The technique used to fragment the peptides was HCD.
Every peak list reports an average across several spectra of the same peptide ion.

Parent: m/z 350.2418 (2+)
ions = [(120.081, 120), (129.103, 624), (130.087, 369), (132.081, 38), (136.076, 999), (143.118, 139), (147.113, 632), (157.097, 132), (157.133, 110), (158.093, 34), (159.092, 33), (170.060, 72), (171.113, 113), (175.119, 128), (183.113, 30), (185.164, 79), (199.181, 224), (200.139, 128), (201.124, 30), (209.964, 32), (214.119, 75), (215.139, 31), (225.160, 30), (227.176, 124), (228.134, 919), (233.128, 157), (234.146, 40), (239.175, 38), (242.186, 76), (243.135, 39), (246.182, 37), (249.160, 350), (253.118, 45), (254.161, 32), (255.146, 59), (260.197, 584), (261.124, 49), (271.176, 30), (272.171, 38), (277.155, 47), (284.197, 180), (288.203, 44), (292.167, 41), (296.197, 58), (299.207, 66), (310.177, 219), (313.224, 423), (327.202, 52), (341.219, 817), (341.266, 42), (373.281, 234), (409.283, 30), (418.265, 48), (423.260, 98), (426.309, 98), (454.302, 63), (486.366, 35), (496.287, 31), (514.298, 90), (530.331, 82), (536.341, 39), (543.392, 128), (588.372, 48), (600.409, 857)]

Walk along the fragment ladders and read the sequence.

The neutral mass calculated from the precursor m/z 350.2418 and charge 2+ is 698.469 Da.

Stepping through the y ions from the C-terminus, beginning from water plus a proton (19.018):
y1 147.113: +128.095 = K
y2 260.197: +113.084 = L/I
y3 373.281: +113.084 = L/I
y4 486.366: +113.085 = L/I
y5 543.392: +57.026 = G
y6 600.409: +57.017 = G
From the final y ion to the full peptide (MH+): 99.07 = V

With a proton (1.007) as the starting point, the b ladder from the N-terminus reads:
b? 157.097: +156.090 = a gap consistent with R, or G + V
b? 214.119: +57.022 = G
b? 327.202: +113.083 = L/I
Whole peptide (MH+, less water) minus the last b ion: 354.26 = an open gap

For the matched peptide, VGGIIIK, the calculated mass is 698.469 Da. Note that the steps do not separate L from I.

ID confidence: 0.99
Explained peaks: 147.113 y(1) | 260.197 y(2) | 373.281 y(3) | 486.366 y(4) | 543.392 y(5) | 600.409 y(6) | 157.097 b(2) | 214.119 b(3) | 327.202 b(4) | 130.087 y(1)-17 | 242.186 y(2)-18 | 129.103 a(2) | 299.207 a(4) | 228.134 internal GGI | 284.197 internal GII | 341.219 internal GGII